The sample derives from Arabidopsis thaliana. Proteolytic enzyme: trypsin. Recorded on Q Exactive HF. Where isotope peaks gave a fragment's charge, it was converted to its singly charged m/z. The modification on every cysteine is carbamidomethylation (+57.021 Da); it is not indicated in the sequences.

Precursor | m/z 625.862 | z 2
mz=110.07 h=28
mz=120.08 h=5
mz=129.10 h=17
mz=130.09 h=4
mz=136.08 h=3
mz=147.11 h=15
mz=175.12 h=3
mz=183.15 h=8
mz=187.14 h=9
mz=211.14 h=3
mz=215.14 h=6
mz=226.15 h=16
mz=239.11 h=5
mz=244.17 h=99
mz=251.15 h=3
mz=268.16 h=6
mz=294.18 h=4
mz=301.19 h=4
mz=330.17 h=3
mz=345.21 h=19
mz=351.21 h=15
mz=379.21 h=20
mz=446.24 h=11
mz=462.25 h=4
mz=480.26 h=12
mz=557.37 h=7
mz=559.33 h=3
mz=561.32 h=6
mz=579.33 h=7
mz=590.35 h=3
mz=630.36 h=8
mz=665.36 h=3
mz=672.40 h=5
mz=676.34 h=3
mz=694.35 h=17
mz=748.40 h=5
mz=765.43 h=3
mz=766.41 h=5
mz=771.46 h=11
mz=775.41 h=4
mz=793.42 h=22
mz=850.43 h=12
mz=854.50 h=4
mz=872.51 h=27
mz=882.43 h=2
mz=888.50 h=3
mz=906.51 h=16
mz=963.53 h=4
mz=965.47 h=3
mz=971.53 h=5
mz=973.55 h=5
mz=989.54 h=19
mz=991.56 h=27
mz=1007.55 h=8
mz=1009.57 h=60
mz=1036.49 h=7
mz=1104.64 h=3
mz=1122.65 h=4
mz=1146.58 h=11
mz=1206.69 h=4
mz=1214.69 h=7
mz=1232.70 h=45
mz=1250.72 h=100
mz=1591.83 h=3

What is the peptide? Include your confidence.
AGIHTVDVLTPK
P(correct): 0.99
Alternative assignments: none in contention

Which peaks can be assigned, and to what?
110.07,Imm-H
129.10,y1-H2O
130.09,y1-NH3
147.11,y1
187.14,internal-LT-CO
215.14,internal-LT
226.15,y2-H2O
239.11,internal-HT
244.17,y2
251.15,internal-IH
345.21,y3
351.21,a4
379.21,b4
462.25,b5-H2O
480.26,b5
557.37,y5
561.32,b6-H2O
579.33,b6
590.35,y11^2
672.40,y6
676.34,b7-H2O
694.35,b7
765.43,a8
771.46,y7
775.41,b8-H2O
793.42,b8
854.50,y8-H2O
872.51,y8
888.50,b9-H2O
906.51,b9
989.54,b10-H2O
991.56,y9-H2O
1007.55,b10
1009.57,y9
1104.64,y10-H2O
1122.65,y10
1250.72,prec

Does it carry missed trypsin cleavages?
It has none.

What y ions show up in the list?
y1, y2, y3, y5, y6, y7, y8, y9, y10 and y11.